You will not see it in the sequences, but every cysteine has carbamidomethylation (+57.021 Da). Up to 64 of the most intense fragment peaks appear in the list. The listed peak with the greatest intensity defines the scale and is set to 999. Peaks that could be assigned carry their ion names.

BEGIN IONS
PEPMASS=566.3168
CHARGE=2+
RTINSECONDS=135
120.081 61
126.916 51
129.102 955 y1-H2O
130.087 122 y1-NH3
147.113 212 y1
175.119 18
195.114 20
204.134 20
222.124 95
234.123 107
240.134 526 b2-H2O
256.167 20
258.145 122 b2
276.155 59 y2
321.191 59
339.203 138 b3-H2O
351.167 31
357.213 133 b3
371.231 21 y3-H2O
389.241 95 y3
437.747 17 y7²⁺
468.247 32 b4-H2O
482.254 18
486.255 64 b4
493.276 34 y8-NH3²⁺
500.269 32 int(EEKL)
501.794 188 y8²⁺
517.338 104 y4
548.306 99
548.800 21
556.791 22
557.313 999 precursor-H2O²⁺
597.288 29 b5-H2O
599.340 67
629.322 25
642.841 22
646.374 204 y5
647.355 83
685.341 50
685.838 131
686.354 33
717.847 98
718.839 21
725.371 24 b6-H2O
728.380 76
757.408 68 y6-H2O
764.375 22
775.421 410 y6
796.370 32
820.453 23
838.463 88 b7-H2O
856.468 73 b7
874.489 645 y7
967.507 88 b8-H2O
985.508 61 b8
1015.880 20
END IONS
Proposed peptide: EKVEEKLEK - 0.99
PTMs: none; Precursor mass error: +0.7 ppm; Share of listed intensity explained: 80%; Bonds covered: 8 of 8; Precursor neutral mass: 1130.619 Da

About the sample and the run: Protease: trypsin. The spectra were recorded with HCD fragmentation.